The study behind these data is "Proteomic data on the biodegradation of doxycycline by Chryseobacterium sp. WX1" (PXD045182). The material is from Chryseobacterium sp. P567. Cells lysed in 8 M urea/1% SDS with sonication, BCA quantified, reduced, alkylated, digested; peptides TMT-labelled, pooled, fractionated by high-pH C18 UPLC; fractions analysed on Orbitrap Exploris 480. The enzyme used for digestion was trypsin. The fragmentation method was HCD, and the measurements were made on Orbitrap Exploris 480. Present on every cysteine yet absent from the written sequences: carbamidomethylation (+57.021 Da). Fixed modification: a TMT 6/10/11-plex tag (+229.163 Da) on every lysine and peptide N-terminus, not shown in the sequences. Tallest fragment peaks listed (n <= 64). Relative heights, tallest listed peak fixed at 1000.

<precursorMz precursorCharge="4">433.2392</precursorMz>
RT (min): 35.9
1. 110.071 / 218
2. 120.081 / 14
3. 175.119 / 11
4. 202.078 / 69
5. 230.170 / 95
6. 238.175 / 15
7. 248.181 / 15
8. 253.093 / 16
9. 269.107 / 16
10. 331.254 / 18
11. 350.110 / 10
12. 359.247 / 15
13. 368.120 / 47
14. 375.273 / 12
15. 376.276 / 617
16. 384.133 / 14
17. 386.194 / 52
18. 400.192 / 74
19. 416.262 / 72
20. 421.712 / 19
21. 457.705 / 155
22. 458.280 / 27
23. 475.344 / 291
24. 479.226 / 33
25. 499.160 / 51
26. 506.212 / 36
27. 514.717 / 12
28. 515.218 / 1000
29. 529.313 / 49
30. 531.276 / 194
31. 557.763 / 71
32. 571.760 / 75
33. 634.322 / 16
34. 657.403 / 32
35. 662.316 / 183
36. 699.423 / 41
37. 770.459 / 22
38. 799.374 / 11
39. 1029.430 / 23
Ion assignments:
imm. H 110.071
whole tag 230.170
y(2)++ 238.175
HD internal 253.093
MH internal 269.107
y(1)-NH3 359.247
HDD internal 368.120
y(1) 376.276
DMH internal 384.133
b(4)++ 400.192
b(5)++ 457.705
y(2) 475.344
DMHD internal 499.160
b(6)-H2O++ 506.212
b(6)++ 515.218
b(2) 531.276
b(7)++ 571.760
a(3) 634.322
b(3) 662.316
b(4) 799.374
b(6) 1029.430
Assignment: WDMHDDLLVK (prob. 0.99)
Chemical formula: C73[13C]8H126N16[15N]2O21S | Calculated monoisotopic mass: 1728.9275 Da | Residues whose order the peaks leave open: W1-D2